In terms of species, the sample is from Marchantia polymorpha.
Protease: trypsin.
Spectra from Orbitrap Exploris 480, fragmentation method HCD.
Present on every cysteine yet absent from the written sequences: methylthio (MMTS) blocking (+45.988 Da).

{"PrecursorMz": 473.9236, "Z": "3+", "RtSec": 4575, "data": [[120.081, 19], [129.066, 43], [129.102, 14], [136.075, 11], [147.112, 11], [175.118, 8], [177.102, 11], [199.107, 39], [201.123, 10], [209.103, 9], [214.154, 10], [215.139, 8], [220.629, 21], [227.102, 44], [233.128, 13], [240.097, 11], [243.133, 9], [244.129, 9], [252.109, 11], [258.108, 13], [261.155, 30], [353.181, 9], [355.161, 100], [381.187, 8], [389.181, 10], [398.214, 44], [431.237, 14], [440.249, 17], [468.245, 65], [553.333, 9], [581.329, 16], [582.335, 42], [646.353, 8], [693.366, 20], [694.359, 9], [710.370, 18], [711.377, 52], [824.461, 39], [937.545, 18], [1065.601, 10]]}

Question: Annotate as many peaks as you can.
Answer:
147.112  y1 +K
261.155  y2 +N
398.214  y3 +H
582.335  y5 +LA
711.377  y6 +E
824.461  y7 +L
937.545  y8 +I
1065.601  y9 +Q
646.353  y11(2+) +PE
431.237  y11(3+)
129.066  b2 +GA
355.161  b4 +PE
129.102  y1-18
244.129  y2-17
381.187  y3-17
693.366  y6-18
468.245  prec-17(3+)
199.107  int. PE-28
209.103  int. AH
215.139  int. LE-28
227.102  int. PE
240.097  int. EQ-18
243.133  int. LE
252.109  int. HN
258.108  int. EQ
581.329  int. PEQIL
710.370  int. PEQILE

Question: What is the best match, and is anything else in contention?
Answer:
- GAPEQILELAHNK (almost certain, 99%)